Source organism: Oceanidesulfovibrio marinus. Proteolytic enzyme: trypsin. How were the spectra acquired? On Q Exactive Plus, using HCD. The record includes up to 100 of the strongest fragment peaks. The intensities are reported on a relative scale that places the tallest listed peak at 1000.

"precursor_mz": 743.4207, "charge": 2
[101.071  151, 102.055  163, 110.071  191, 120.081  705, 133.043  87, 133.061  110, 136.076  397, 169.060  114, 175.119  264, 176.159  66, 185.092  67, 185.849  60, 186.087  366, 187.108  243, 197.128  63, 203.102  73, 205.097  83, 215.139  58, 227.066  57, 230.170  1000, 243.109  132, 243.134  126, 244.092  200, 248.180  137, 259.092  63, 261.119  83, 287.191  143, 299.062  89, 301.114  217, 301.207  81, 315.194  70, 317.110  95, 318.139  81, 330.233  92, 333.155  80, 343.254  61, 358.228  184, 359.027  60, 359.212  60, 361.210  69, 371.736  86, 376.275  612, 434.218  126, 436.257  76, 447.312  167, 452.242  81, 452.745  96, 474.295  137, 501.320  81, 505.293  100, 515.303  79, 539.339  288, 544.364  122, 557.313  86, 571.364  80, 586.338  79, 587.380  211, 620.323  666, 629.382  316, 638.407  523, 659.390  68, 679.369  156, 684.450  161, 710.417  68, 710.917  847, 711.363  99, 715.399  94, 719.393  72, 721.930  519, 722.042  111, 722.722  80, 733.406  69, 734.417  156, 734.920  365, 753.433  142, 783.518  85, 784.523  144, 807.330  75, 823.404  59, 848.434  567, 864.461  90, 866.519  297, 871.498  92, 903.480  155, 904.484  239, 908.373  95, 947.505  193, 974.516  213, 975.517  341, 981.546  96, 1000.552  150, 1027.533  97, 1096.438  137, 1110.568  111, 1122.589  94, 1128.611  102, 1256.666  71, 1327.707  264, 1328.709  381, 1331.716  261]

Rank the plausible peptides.
1. (+229.16)-GAFDLDVYK(+229.16) - high, 99%

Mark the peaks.
230.17 [intact tag] | 120.08 [F immonium] | 620.32 [b4] | 376.28 [y1] | 848.43 [b6] | 638.41 [y3] | 136.08 [Y immonium] | 866.52 [y5] | 539.34 [y2] | 947.51 [b7] | 358.23 [b2] | 734.42 [prec-H2O++] | 287.19 [b1] | 753.43 [y4] | 1110.57 [b8] | 1128.61 [y7] | 505.29 [b3] | 981.55 [y6] | 715.40 [b5-H2O] | 330.23 [a2] | 733.41 [b5]

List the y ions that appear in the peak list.
y1, y2, y3, y4, y5, y6 and y7.

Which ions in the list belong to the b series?
b1, b2, b3, b4, b5, b6, b7 and b8.

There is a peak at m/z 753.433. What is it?
m/z 753.433, ion y4, the last 4 residues (DVYK), charge 1+.

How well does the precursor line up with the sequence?
A theoretical m/z of 743.4213 puts the error at -0.8 ppm.